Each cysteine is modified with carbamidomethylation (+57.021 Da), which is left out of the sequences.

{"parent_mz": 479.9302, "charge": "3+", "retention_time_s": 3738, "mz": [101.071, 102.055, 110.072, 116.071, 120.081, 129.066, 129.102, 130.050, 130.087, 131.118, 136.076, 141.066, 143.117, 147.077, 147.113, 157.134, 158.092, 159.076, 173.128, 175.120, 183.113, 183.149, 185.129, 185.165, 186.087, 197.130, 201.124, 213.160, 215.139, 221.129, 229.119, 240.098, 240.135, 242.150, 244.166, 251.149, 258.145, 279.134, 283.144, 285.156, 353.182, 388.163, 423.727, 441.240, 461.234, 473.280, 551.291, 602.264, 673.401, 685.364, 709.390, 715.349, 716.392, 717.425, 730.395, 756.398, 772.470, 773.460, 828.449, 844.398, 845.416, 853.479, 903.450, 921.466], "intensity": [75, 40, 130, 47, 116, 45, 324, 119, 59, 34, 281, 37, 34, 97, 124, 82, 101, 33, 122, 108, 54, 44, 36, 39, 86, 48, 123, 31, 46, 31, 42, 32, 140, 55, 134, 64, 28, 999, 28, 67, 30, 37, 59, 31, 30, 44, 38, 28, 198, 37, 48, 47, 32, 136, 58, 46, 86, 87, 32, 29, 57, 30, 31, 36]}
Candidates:
* QQLAQLANLSHSK: highly likely
Modified residues: none
Formula: C61H104N20O20
Protein: COP9 signalosome complex subunit 4 (DPMN_027047, A0A9D4LSC8)
Residues: 7-19
Precursor neutral mass: 1436.769 Da
Explained peaks: 147.113: y1, 685.364: y6, 756.398: y7, 441.240: b4, 129.102: y1-H2O, 130.087: y1-NH3, 240.098: b2-NH3, 353.182: b3-NH3, 551.291: b5-H2O, 101.071: a1, 110.072: imm H

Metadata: The sample was prepared from Dreissena rostriformis bugensis. The protease used was trypsin. The measurements were made on Q Exactive HF-X.